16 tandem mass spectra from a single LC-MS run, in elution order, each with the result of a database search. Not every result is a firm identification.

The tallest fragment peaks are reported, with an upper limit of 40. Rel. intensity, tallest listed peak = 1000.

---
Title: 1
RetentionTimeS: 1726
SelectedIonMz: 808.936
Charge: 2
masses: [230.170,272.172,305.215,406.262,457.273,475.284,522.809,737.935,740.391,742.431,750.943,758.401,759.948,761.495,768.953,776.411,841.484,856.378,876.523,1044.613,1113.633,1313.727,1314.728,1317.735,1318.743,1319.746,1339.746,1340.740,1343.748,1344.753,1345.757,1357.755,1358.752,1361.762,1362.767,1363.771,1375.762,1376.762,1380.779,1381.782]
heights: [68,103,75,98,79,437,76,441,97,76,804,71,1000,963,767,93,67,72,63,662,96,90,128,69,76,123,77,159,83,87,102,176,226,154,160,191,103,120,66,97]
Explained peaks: 272.172 -> y2 +PR | 761.495 -> y4 +GK[TMTpro] | 876.523 -> y5 +D | 1044.613 -> y7 +PA | 522.809 -> y7^2 | 406.262 -> b1 +[TMTpro]-T | 856.378 -> b5 | 1113.633 -> y8-H3PO4 | 475.284 -> b2-H3PO4 | 758.401 -> b5-H3PO4 | 759.948 -> p-H3PO4^2 | 305.215 -> intact tag
Putative peptide: [TMTpro]-TS[Phospho]PADGK[TMTpro]PR
Estimated confidence: near certain
Intensity explained: 44% | Protein match: Ankyrin-3 (ANK3, Q12955) | Position in protein: 4332-4340

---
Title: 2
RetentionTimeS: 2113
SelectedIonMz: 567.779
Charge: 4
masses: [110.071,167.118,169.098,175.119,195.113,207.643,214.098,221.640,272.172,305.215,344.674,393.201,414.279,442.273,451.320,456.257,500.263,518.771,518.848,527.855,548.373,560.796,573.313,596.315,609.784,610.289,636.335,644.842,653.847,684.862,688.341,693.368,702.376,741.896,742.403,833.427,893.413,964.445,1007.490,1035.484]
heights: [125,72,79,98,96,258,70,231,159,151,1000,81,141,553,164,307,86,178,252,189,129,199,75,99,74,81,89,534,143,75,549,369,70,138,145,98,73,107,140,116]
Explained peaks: 175.119 -> y1 +R | 272.172 -> y2 +P | 456.257 -> y4 +PS | 609.784 -> y10^2 | 442.273 -> b1 +[TMTpro]-H | 221.640 -> b1^2 | 573.313 -> b2 +M | 688.341 -> b3 +D | 344.674 -> b3^2 | 393.201 -> b4^2 +P | 560.796 -> y10-H3PO4^2 | 596.315 -> y11-H3PO4^2 | 644.842 -> y12-H3PO4^2 | 693.368 -> y13-H3PO4^2 | 741.896 -> y14-H3PO4^2 | 414.279 -> a1 | 167.118 -> internal PP-CO | 169.098 -> internal PA | 195.113 -> internal PP | 110.071 -> H immonium | 305.215 -> intact tag | 610.289 -> y10^2 iso1 | 742.403 -> y14-H3PO4^2 iso1
Putative peptide: [TMTpro]-HMDPPPAPVQDRS[Phospho]PSPR
Estimated confidence: very likely
Intensity explained: 71% | Protein match: Microtubule-associated protein 1B (MAP1B, P46821) | Position in protein: 2197-2213

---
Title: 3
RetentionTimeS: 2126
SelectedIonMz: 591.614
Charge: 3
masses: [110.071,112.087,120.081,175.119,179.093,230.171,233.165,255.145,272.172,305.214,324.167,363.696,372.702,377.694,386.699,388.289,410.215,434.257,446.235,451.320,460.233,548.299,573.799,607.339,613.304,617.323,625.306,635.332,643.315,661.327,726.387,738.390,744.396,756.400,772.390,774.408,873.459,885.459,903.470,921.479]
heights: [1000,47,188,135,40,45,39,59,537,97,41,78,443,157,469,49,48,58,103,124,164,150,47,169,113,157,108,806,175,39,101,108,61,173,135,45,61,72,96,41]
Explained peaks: 175.119 -> y1 +R | 272.172 -> y2 +P | 446.235 -> y4 +SS | 434.257 -> b1 +[TMTpro]-E | 548.299 -> b3 +GG | 635.332 -> b4 +S | 772.390 -> b5 +H | 386.699 -> b5^2 | 460.233 -> b6^2 +F | 573.799 -> b8^2 +IN | 255.145 -> y2-NH3 | 643.315 -> y6-H3PO4 | 756.400 -> y7-H3PO4 | 903.470 -> y8-H3PO4 | 617.323 -> b4-H2O | 377.694 -> b5-H2O^2 | 607.339 -> a4 | 744.396 -> a5 | 110.071 -> H immonium | 112.087 -> R-NH3 immonium | 120.081 -> F immonium | 305.214 -> intact tag
Putative peptide: [TMTpro]-EGGSHFINT[Phospho]SSPR
Estimated confidence: toss-up
Alternatives: [TMTpro]-EGGSHFINTSS[Phospho]PR, toss-up; [TMTpro]-EGGSHFINTS[Phospho]SPR, long shot
The site of the modification is ambiguous.
Protein match: F-box-like/WD repeat-containing protein TBL1X (TBL1X, O60907) | Position in protein: 35-47

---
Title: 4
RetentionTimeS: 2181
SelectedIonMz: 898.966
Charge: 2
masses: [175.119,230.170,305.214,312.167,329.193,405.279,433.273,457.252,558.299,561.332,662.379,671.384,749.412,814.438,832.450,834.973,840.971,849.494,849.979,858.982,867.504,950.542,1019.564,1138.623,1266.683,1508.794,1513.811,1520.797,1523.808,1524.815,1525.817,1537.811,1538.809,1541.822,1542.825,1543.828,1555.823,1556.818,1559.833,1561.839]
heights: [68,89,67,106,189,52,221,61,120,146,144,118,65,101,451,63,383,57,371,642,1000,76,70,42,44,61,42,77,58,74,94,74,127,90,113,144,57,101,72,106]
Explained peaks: 175.119 -> y1 +R | 329.193 -> y3 +PG | 457.252 -> y4 +Q | 558.299 -> y5 +T | 671.384 -> y6 +L | 867.504 -> y8 +PV | 433.273 -> b1 +[TMTpro]-Q | 561.332 -> b2 +Q | 662.379 -> b3 +T | 749.412 -> b4 +S | 312.167 -> y3-NH3 | 849.494 -> y8-H2O | 950.542 -> y9-H3PO4 | 1138.623 -> y11-H3PO4 | 1266.683 -> y12-H3PO4 | 832.450 -> b5-H3PO4 | 405.279 -> a1 | 849.979 -> p-H3PO4^2 | 305.214 -> intact tag
Putative peptide: [TMTpro]-QQTST[Phospho]PVLTQPGR
Estimated confidence: near certain
Intensity explained: 56% | Protein match: Rho GTPase-activating protein 21 (ARHGAP21, Q5T5U3) | Position in protein: 230-242

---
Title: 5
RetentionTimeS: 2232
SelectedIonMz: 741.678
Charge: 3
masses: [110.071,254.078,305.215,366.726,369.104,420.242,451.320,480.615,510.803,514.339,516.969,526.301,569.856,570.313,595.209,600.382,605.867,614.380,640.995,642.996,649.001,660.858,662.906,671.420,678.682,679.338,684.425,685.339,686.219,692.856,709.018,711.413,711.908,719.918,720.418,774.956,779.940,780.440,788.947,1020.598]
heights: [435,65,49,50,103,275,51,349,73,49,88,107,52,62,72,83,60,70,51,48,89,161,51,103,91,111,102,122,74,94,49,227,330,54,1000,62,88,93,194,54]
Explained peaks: 420.242 -> b1 +[TMTpro]-D | 366.726 -> b3^2 +RR | 614.380 -> b8^2 | 662.906 -> b9^2 +P | 720.418 -> b10^2 +D | 788.947 -> b11^2 +H | 686.219 -> y6-H3PO4 | 569.856 -> b7-H2O^2 | 605.867 -> b8-NH3^2 | 711.413 -> b10-H2O^2 | 711.908 -> b10-NH3^2 | 779.940 -> b11-H2O^2 | 780.440 -> b11-NH3^2 | 709.018 -> p-H3PO4^3 | 110.071 -> H immonium | 305.215 -> intact tag
Putative peptide: [TMTpro]-DRRPLLTAPDHC[Carbamidomethyl]S[Phospho]DDA
Estimated confidence: very likely
Intensity explained: 58% | Protein match: RNA exonuclease 4 (REXO4, Q9GZR2) | Position in protein: 407-422

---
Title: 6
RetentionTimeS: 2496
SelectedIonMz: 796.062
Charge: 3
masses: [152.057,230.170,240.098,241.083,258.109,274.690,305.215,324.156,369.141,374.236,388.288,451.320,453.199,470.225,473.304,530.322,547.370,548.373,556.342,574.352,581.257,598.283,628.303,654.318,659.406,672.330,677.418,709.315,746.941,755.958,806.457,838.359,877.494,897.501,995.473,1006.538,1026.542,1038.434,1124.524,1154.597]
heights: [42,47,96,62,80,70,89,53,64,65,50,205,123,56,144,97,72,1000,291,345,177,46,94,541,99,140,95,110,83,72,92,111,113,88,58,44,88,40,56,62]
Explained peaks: 451.320 -> y1 +K[TMTpro] | 548.373 -> y2 +P | 274.690 -> y2^2 | 677.418 -> y3 +E | 806.457 -> y4 +E | 877.494 -> y5 +A | 1006.538 -> y6 +E | 672.330 -> b3 +[TMTpro]-S[Phospho]VT | 995.473 -> b6 +PPE | 1124.524 -> b7 +E | 659.406 -> y3-H2O | 473.304 -> b2-H3PO4 | 574.352 -> b3-H3PO4 | 654.318 -> b3-H2O | 897.501 -> b6-H3PO4 | 1026.542 -> b7-H3PO4 | 1154.597 -> b8-H3PO4 | 240.098 -> internal EQ-H2O | 258.109 -> internal EQ | 324.156 -> internal PPE | 453.199 -> internal PPEE | 581.257 -> internal PPEEQ | 709.315 -> internal PPEEQQ | 305.215 -> intact tag
Putative peptide: [TMTpro]-S[Phospho]VTPPEEQQEAEEPK[TMTpro]
Estimated confidence: near certain
Intensity explained: 75% | Protein match: M-phase inducer phosphatase 2 (CDC25B, P30305) | Position in protein: 353-367

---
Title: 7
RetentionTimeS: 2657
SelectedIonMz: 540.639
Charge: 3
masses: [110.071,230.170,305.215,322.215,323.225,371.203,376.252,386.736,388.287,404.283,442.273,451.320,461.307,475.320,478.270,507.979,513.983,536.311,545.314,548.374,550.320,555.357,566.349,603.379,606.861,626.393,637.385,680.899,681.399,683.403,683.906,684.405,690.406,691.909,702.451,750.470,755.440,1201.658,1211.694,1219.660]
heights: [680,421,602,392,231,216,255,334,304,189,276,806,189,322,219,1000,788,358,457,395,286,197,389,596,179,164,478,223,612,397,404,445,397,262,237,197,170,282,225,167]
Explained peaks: 451.320 -> y1 +K[TMTpro] | 566.349 -> y2 +D | 637.385 -> y3 +A | 750.470 -> y4 +L | 404.283 -> b1 +[TMTpro]-V | 371.203 -> b3^2 +RT[Phospho] | 322.215 -> b3-H3PO4^2 | 386.736 -> b4-H3PO4^2 | 536.311 -> b7-H3PO4^2 | 507.979 -> p-H3PO4^3 | 305.215 -> intact tag
Putative peptide: [TMTpro]-VRT[Phospho]ELADK[TMTpro]
Estimated confidence: near certain
Intensity explained: 34% | Protein match: Myosin-9 (MYH9, P35579) | Position in protein: 1267-1274

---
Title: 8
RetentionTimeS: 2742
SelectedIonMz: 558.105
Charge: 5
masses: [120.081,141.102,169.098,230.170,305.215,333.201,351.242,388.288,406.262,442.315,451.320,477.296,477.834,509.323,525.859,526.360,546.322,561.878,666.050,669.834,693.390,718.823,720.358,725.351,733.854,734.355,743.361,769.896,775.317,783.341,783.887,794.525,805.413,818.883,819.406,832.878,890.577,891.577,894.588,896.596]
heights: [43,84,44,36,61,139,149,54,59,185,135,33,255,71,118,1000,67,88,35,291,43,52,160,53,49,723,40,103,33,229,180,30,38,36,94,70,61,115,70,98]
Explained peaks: 451.320 -> y1 +K[TMTpro] | 442.315 -> y2^2 +K[TMTpro] | 477.834 -> y3^2 +A | 526.360 -> y4^2 +P | 351.242 -> y4^3 | 561.878 -> y5^2 +A | 666.050 -> y13^3 | 406.262 -> b1 +[TMTpro]-T | 477.296 -> b2 +A | 718.823 -> b10^2 | 783.341 -> b11^2 +E | 832.878 -> b12^2 +V | 546.322 -> b3-H3PO4 | 693.390 -> b4-H3PO4 | 669.834 -> b10-H3PO4^2 | 734.355 -> b11-H3PO4^2 | 783.887 -> b12-H3PO4^2 | 819.406 -> b13-H3PO4^2 | 141.102 -> internal AP-CO | 169.098 -> internal AP | 120.081 -> F immonium | 305.215 -> intact tag
Putative peptide: [TMTpro]-TAS[Phospho]FSESRADEVAPAK[TMTpro]K[TMTpro]
Estimated confidence: very likely
Alternatives: [TMTpro]-TASFS[Phospho]ESRADEVAPAK[TMTpro]K[TMTpro], long shot; [TMTpro]-TASFSES[Phospho]RADEVAPAK[TMTpro]K[TMTpro], long shot
The site of the modification is ambiguous.
Intensity explained: 75% | Protein match: ATP-citrate synthase (ACLY, P53396) | Position in protein: 453-469

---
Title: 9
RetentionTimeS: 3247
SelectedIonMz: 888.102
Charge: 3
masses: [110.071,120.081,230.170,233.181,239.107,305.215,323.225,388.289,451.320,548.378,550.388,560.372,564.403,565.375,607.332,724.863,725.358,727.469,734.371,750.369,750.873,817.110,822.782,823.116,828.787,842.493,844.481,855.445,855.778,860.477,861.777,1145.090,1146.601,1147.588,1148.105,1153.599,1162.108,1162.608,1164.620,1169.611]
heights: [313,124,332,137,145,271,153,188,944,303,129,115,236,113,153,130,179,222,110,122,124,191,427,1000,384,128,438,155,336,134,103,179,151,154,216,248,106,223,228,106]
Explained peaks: 451.320 -> y1 +K[TMTpro] | 564.403 -> y2 +L | 727.469 -> y3 +Y | 855.445 -> p-H3PO4^3 | 110.071 -> H immonium | 120.081 -> F immonium | 305.215 -> intact tag | 855.778 -> p-H3PO4^3 iso1
Putative peptide: [TMTpro]-S[Phospho]RSRS[Phospho]PHEAGFC[Carbamidomethyl]VYLK[TMTpro]
Estimated confidence: long shot
Alternatives: [TMTpro]-SRS[Phospho]RS[Phospho]PHEAGFC[Carbamidomethyl]VYLK[TMTpro], long shot; [TMTpro]-S[Phospho]RS[Phospho]RSPHEAGFC[Carbamidomethyl]VYLK[TMTpro], long shot
The site of the modification is ambiguous.

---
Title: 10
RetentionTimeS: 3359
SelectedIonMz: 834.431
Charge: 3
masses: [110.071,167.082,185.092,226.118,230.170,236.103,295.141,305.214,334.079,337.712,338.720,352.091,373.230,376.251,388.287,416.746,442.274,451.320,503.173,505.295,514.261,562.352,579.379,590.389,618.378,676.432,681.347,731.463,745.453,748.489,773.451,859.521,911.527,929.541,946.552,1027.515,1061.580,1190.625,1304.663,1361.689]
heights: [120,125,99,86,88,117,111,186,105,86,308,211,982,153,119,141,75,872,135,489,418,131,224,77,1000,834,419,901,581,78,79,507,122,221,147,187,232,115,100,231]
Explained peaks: 451.320 -> y1 +K[TMTpro] | 579.379 -> y2 +Q | 676.432 -> y3 +P | 338.720 -> y3^2 | 1027.515 -> y6 +PSS[Phospho] | 514.261 -> y6^2 | 376.251 -> b1 +[TMTpro]-A | 505.295 -> b2 +E | 618.378 -> b3 +L | 731.463 -> b4 +L | 859.521 -> b5 +Q | 946.552 -> b6 +S | 1061.580 -> b7 +D | 1190.625 -> b8 +E | 1304.663 -> b9 +N | 1361.689 -> b10 +G | 562.352 -> y2-NH3 | 745.453 -> y4-H3PO4 | 373.230 -> y4-H3PO4^2 | 416.746 -> y5-H3PO4^2 | 590.389 -> a3 | 167.082 -> internal PS-H2O | 185.092 -> internal PS | 226.118 -> internal PQ | 334.079 -> internal PSS[Phospho]-H2O | 352.091 -> internal PSS[Phospho] | 305.214 -> intact tag
Putative peptide: [TMTpro]-AELLQSDENGIPSS[Phospho]PQK[TMTpro]
Estimated confidence: near certain
Intensity explained: 84% | Protein match: Equilibrative nucleoside transporter 2 (SLC29A2, Q14542) | Position in protein: 239-255

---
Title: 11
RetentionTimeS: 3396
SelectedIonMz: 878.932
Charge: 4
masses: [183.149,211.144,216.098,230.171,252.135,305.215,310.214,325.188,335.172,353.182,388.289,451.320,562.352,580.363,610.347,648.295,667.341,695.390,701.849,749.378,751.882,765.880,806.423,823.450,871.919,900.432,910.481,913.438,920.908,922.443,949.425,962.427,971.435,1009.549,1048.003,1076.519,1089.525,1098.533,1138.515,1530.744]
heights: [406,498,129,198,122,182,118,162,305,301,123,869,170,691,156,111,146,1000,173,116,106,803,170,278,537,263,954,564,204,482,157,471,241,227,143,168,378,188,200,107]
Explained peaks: 451.320 -> y1 +K[TMTpro] | 580.363 -> y2 +E | 695.390 -> y3 +D | 823.450 -> y4 +Q | 910.481 -> y5 +S | 1009.549 -> y6 +V | 610.347 -> y8^2 +PL | 749.378 -> b3 +[TMTpro]-WEE | 667.341 -> b8^2 | 920.908 -> b12^2 | 971.435 -> b13^2 +T | 562.352 -> y2-H2O | 806.423 -> y4-NH3 | 701.849 -> b9-H3PO4^2 | 1530.744 -> b10-H3PO4 | 765.880 -> b10-H3PO4^2 | 871.919 -> b12-H3PO4^2 | 922.443 -> b13-H3PO4^2 | 962.427 -> b13-H2O^2 | 1048.003 -> b16-H3PO4^2 | 1098.533 -> b17-H3PO4^2 | 1138.515 -> b17-H2O^2 | 183.149 -> internal PL-CO | 211.144 -> internal PL | 216.098 -> internal SQ | 252.135 -> internal PPG | 310.214 -> internal PLV | 353.182 -> internal TPPG | 305.215 -> intact tag
Putative peptide: [TMTpro]-WEETRTPES[Phospho]QPDTPPGTPLVSQDEK[TMTpro]
Estimated confidence: likely
Alternatives: [TMTpro]-WEETRT[Phospho]PESQPDTPPGTPLVSQDEK[TMTpro], long shot; [TMTpro]-WEET[Phospho]RTPESQPDTPPGTPLVSQDEK[TMTpro], long shot
The site of the modification is ambiguous.
Protein match: Bifunctional polynucleotide phosphatase/kinase (PNKP, Q96T60) | Position in protein: 106-130

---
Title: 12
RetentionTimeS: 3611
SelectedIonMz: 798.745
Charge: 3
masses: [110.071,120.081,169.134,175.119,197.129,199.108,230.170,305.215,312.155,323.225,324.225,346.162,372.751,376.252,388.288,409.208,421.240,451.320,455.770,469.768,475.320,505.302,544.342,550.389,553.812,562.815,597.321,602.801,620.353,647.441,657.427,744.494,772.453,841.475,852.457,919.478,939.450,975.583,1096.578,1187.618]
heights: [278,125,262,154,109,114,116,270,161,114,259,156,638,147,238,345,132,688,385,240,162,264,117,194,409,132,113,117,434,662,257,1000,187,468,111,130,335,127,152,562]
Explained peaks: 451.320 -> y1 +K[TMTpro] | 550.389 -> y2 +V | 647.441 -> y3 +P | 324.225 -> y3^2 | 744.494 -> y4 +P | 372.751 -> y4^2 | 975.583 -> y7 +GSS | 376.252 -> b1 +[TMTpro]-A | 475.320 -> b2 +V | 544.342 -> b3-H3PO4 | 657.427 -> b4-H3PO4 | 772.453 -> b5-H3PO4 | 939.450 -> b6-H3PO4 | 169.134 -> internal PV-CO | 197.129 -> internal PV | 305.215 -> intact tag
Putative peptide: [TMTpro]-AVS[Phospho]LDS[Phospho]PVSVGSSPPVK[TMTpro]
Estimated confidence: near certain
Intensity explained: 50% | Protein match: Nuclear receptor coactivator 3 (NCOA3, Q9Y6Q9) | Position in protein: 855-871

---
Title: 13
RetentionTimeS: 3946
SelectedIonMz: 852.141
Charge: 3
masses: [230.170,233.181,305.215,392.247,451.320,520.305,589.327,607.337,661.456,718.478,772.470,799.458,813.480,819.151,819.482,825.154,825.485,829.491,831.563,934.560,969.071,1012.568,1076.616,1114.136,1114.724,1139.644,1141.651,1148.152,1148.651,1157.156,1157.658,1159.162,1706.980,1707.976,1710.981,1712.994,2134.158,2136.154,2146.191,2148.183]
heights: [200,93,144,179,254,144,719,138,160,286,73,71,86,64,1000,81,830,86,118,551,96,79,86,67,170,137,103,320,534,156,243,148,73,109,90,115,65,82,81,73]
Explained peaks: 451.320 -> y1 +K[TMTpro] | 661.456 -> y3 +PL | 718.478 -> y4 +G | 831.563 -> y5 +L | 1114.724 -> y8 +PSV | 772.470 -> y11^2 +C[Carbamidomethyl]IR | 829.491 -> y12^2 +N | 934.560 -> y14^2 +PI | 392.247 -> b1 +[TMTpro]-S | 520.305 -> b2 +Q | 969.071 -> y15-H3PO4^2 | 589.327 -> b3-H3PO4 | 799.458 -> b5-H3PO4 | 819.482 -> p-H3PO4^3 | 305.215 -> intact tag
Putative peptide: [TMTpro]-SQS[Phospho]PINC[Carbamidomethyl]IRPSVLGPLK[TMTpro]
Estimated confidence: near certain
Intensity explained: 50% | Protein match: PPP2R1A-PPP2R2A-interacting phosphatase regulator 1 (PABIR1, Q96E09) | Position in protein: 187-203

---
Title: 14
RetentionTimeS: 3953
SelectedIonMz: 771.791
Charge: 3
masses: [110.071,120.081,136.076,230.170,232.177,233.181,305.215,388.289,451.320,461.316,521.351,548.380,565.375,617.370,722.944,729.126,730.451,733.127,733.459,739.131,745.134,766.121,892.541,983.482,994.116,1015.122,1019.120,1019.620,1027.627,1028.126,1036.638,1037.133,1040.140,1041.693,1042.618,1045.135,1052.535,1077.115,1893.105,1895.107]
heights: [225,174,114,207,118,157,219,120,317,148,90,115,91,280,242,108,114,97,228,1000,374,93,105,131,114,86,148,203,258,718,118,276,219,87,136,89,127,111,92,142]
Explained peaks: 451.320 -> y1 +K[TMTpro] | 1041.693 -> y4 +TGK[TMTpro] | 521.351 -> y4^2 | 461.316 -> b1 +[TMTpro]-R | 617.370 -> b3-H3PO4 | 730.451 -> b4-H3PO4 | 739.131 -> p-H3PO4^3 | 766.121 -> p-NH3^3 | 305.215 -> intact tag
Putative peptide: [TMTpro]-RSS[Phospho]LLSLMTGK[TMTpro]K[TMTpro]
Estimated confidence: toss-up
Alternatives: [TMTpro]-RS[Phospho]SLLSLMTGK[TMTpro]K[TMTpro], long shot; [TMTpro]-RSSLLS[Phospho]LMTGK[TMTpro]K[TMTpro], long shot
The site of the modification is ambiguous.
Protein match: Rab11 family-interacting protein 1 (RAB11FIP1, Q6WKZ4) | Position in protein: 433-444

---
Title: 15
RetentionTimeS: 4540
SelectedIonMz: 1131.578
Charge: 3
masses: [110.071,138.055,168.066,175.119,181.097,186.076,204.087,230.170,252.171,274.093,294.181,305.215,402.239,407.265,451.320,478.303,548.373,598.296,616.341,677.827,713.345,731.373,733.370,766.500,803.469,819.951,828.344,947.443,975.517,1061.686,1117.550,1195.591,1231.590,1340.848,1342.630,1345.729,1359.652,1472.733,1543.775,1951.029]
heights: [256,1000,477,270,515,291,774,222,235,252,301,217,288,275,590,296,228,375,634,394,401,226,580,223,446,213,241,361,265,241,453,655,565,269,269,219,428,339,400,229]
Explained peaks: 175.119 -> y1 +R | 616.341 -> y5 | 731.373 -> y6 +D | 947.443 -> y8 +SE | 1117.550 -> y10 +GL | 1231.590 -> y11 +N | 1359.652 -> y12 +Q | 1472.733 -> y13 +L | 1543.775 -> y14 +A | 975.517 -> y18^2 | 1342.630 -> y12-NH3 | 803.469 -> b5-H3PO4 | 402.239 -> b5-H3PO4^2 | 677.827 -> b9-H2O^2 | 1345.729 -> b10-H3PO4 | 819.951 -> b13-H3PO4^2 | 294.181 -> internal PPV | 407.265 -> internal PPVI | 478.303 -> internal PPVIA | 305.215 -> intact tag
Putative peptide: [TMTpro]-ATTRS[Phospho]PSWTAPPVIALQNGLSEDEALQR
Estimated confidence: likely
Alternatives: [TMTpro]-AT[Phospho]TRSPSWTAPPVIALQNGLSEDEALQR, long shot; [TMTpro]-ATT[Phospho]RSPSWTAPPVIALQNGLSEDEALQR, long shot
The site of the modification is ambiguous.
Protein match: AN1-type zinc finger protein 2B (ZFAND2B, Q8WV99) | Position in protein: 177-204

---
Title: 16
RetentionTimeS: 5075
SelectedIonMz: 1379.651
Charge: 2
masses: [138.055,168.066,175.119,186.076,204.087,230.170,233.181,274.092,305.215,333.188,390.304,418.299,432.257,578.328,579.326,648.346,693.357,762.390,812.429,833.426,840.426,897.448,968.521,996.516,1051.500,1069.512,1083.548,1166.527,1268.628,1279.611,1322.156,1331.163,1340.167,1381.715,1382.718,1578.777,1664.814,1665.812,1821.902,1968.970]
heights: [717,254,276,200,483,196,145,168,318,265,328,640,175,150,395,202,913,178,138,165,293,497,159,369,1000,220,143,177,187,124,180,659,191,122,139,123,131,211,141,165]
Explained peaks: 175.119 -> y1 +R | 333.188 -> y3 +GT | 432.257 -> y4 +V | 579.326 -> y5 +F | 418.299 -> b1 +[TMTpro]-L | 578.328 -> b2 +C[Carbamidomethyl] | 693.357 -> b3 +D | 840.426 -> b4 +F | 897.448 -> b5 +G | 996.516 -> b6 +V | 1083.548 -> b7 +S | 1268.628 -> b9 +GQ | 1381.715 -> b10 +L | 648.346 -> y6-H3PO4 | 762.390 -> y7-H3PO4 | 833.426 -> y8-H3PO4 | 1051.500 -> y10-H3PO4 | 1166.527 -> y11-H3PO4 | 1279.611 -> y12-H3PO4 | 1664.814 -> y16-H3PO4 | 390.304 -> a1 | 812.429 -> a4 | 968.521 -> a6 | 305.215 -> intact tag | 1382.718 -> b10 iso1 | 1665.812 -> y16-H3PO4 iso1
Putative peptide: [TMTpro]-LC[Carbamidomethyl]DFGVSGQLIDSMANS[Phospho]FVGTR
Estimated confidence: near certain
Intensity explained: 67%

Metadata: Organism of origin: Homo sapiens. Conditions of this sample: strain: HEC-50B; material: cells; time: 12 days culture; extract: phosphopeptides (Fe-NTA enrichment); mixed conditions: wild type and MAPK14 knockout, 2D monolayer and 3D spheroid; fraction: 3. Proteins were subjected to digestion with trypsin. The instrument was Orbitrap Exploris 480, and the fragmentation method was HCD.